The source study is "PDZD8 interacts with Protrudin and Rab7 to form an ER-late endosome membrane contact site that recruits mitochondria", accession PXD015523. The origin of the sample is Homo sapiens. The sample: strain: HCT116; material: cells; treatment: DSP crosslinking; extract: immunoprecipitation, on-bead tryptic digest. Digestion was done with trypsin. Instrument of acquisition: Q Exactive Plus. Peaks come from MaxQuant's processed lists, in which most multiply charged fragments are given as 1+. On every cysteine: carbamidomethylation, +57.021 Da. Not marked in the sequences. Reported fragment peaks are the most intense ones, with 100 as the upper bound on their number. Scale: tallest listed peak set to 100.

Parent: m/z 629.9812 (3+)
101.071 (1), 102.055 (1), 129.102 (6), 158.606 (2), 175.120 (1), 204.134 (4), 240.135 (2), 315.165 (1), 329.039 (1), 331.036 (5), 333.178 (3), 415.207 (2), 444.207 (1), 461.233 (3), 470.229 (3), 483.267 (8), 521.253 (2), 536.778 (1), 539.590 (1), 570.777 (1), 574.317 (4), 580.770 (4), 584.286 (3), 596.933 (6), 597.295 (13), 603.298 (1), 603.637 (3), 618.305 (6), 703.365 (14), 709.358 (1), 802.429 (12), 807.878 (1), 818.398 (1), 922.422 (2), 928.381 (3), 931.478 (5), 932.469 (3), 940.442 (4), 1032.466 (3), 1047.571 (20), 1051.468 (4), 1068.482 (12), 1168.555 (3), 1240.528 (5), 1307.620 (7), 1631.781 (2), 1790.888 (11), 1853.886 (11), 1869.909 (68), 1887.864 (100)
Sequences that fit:
1. QKEKEDAQEVELQEGK, 0.99
Modified residues: none
Elemental formula: C78H130N22O32
Calculated monoisotopic mass: 1886.9222 Da
Bond coverage: 9 of 15
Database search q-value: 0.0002
Taxon: Homo sapiens
Precursor neutral mass: 1886.922 Da
What each peak is: {"703.37": "y6", "802.43": "y7", "129.10": "y1-H2O", "931.48": "y8", "574.32": "y5", "940.44": "b8-NH3", "204.13": "y2", "333.18": "y3", "1168.56": "b10-NH3", "461.23": "y4", "584.29": "b10-H2O++", "470.23": "b8-H2O++", "415.21": "b7++", "240.14": "b2-NH3", "1631.78": "y14", "444.21": "y4-NH3", "101.07": "a1", "102.06": "imm E", "807.88": "y14-NH3++", "315.17": "y3-H2O"}